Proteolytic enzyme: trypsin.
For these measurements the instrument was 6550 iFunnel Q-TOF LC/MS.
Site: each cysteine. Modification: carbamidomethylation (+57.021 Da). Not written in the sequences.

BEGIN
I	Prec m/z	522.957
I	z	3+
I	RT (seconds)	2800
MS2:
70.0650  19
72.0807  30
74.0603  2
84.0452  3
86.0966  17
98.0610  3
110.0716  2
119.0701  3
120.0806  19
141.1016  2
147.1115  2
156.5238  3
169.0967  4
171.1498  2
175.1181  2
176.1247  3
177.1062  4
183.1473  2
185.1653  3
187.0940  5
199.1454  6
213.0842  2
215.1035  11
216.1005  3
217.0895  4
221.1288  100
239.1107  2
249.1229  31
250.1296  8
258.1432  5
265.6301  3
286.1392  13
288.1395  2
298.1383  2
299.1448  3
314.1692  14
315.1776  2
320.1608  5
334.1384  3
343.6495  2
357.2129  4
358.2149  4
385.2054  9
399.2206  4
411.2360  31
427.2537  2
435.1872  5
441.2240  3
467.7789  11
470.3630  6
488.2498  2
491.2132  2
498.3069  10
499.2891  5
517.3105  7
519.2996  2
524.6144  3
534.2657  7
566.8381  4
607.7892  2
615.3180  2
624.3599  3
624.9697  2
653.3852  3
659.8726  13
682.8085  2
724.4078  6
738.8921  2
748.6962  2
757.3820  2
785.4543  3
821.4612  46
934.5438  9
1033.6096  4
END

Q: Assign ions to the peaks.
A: y1 (175.1181) | y5 (653.3852) | y6 (724.4078) | y7 (821.4612) | y7++ (411.2360) | y8 (934.5438) | y8++ (467.7789) | y9 (1033.6096) | y9++ (517.3105) | y10++ (566.8381) | y11++ (624.3599) | y12++ (659.8726) | b2 (249.1229) | b3 (320.1608) | b4 (435.1872) | b5 (534.2657) | b6-H2O (615.3180) | a1 (74.0603) | a2 (221.1288) | internal-PA-CO (141.1016) | internal-PA (169.0967) | internal-VV-CO (171.1498) | internal-VV (199.1454) | internal-DV (215.1035) | internal-ADV (286.1392) | internal-PAE (298.1383) | internal-DVV (314.1692) | internal-FAD (334.1384) | internal-ADVV (385.2054) | internal-DVVL (427.2537) | immonium P (70.0650) | immonium V (72.0807) | immonium E-H2O (84.0452) | immonium L/I (86.0966) | immonium H (110.0716) | immonium F (120.0806)

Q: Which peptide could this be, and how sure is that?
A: TFADVVLPAEHIVR - 0.99

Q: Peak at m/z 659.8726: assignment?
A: Peak at m/z 659.8726, assigned y12++: the last 12 residues (ADVVLPAEHIVR), charge 2+.

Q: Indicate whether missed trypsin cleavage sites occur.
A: None.

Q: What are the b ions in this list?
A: b2, b3, b4 and b5.